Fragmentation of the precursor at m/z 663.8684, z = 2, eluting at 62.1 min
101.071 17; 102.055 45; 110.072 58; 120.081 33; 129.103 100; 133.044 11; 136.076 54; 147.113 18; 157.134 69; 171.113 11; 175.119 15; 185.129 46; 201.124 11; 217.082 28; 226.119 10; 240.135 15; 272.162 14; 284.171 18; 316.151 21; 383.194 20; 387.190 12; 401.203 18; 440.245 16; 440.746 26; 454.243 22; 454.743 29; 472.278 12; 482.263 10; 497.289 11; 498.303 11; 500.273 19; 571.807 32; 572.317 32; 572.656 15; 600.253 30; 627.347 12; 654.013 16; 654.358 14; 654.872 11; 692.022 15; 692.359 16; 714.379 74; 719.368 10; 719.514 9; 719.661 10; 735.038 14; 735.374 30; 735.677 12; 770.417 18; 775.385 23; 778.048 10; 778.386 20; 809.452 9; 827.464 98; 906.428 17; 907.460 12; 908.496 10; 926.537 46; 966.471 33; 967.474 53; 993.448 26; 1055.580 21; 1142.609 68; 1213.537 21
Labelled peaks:
129.103 → y1-18
827.464 → y7
714.379 → y6
157.134 → a2
1142.609 → y10
110.072 → immonium H
926.537 → y8
185.129 → b2
102.055 → immonium E
571.807 → y10^2
217.082 → int. SE
1055.580 → y9
316.151 → int. SEV
383.194 → b4-18
500.273 → b5
401.203 → b4
147.113 → y1
284.171 → y2
272.162 → b3
627.347 → y5
472.278 → a5
498.303 → y4
201.124 → int. LS
482.263 → b5-18
809.452 → y7-18
Proposed peptide: ALSEVISETLHK [confident, 99%]
Chemical formula: C58H99N15O20; Calculated monoisotopic mass: 1325.7191 Da; Precursor mass error: +2.4 ppm; Matched intensity: 54%; Observed mass: 1325.722 Da

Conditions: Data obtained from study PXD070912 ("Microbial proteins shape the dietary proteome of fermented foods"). Sample details: material: tempeh; extract: SDS lysate, S-Trap tryptic peptides. Digested with trypsin. The peptide ions were fragmented by HCD; the mass spectrometer was Orbitrap Exploris 480.